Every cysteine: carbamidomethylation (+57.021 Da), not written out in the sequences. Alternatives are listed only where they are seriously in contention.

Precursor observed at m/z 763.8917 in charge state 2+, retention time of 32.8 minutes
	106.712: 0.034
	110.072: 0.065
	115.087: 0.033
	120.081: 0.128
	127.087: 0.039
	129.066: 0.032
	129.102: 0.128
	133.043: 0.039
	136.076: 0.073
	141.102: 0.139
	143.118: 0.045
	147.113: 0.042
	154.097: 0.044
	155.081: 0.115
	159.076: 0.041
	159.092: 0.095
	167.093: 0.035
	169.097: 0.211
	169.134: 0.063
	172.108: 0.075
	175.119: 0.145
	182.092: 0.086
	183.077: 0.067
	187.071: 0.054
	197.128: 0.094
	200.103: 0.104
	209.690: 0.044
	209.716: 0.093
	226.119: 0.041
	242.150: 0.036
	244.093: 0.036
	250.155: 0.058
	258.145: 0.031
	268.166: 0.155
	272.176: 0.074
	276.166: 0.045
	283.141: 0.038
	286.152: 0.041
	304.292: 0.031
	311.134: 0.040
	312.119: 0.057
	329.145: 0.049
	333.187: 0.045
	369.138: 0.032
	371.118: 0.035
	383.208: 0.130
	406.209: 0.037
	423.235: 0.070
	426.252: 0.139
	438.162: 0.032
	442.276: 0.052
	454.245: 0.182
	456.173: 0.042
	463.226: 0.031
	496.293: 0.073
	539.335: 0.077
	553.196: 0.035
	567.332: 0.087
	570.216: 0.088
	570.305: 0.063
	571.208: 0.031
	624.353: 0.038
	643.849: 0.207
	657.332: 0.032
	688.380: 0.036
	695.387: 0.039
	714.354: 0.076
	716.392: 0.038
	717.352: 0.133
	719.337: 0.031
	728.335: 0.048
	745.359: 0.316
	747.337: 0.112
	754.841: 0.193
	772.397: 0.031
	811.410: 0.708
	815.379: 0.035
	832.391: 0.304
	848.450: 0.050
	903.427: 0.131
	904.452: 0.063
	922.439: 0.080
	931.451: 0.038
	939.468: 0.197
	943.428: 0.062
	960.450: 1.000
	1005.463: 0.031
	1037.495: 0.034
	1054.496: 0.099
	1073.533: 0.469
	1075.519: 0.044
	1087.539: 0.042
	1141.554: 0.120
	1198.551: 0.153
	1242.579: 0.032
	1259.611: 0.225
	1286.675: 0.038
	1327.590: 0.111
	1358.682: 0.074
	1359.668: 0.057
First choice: APVWLGASPANSSNR (99%)
Modifications: none
Chemical formula: C66H103N21O21
Precursor error: +3.3 ppm
Bonds covered: 9 of 14
From protein: KHDC4/BBP-like KH-domain type I domain-containing protein (TGGT1_226320, S7W5P4)
Position in protein: 402-416
Species: Toxoplasma gondii
Measured neutral mass: 1525.769 Da
Residues whose order the peaks leave open: A1-P2, P9-N11, S12-N14
Ions assigned: a2 = 141.10 | W immonium = 159.09 | b2 = 169.10 | y1 = 175.12 | int. LGA = 242.15 | b3-H2O = 250.16 | b3 = 268.17 | int. PAN = 283.14 | int. PVW = 383.21 | a4 = 426.25 | b4 = 454.25 | y4 = 463.23 | int. PVWL = 496.29 | a5 = 539.34 | b5 = 567.33 | b6 = 624.35 | b7 = 695.39 | y7-NH3 = 728.34 | y7 = 745.36 | y8 = 832.39 | y9 = 903.43 | y10-NH3 = 943.43 | y10 = 960.45 | y11 = 1073.53 | y12-NH3 = 1242.58 | y12 = 1259.61 | y13 = 1358.68

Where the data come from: The analysed material came from Toxoplasma gondii GT1. Proteins were proteolysed with trypsin. Mass spectrometer: Q Exactive.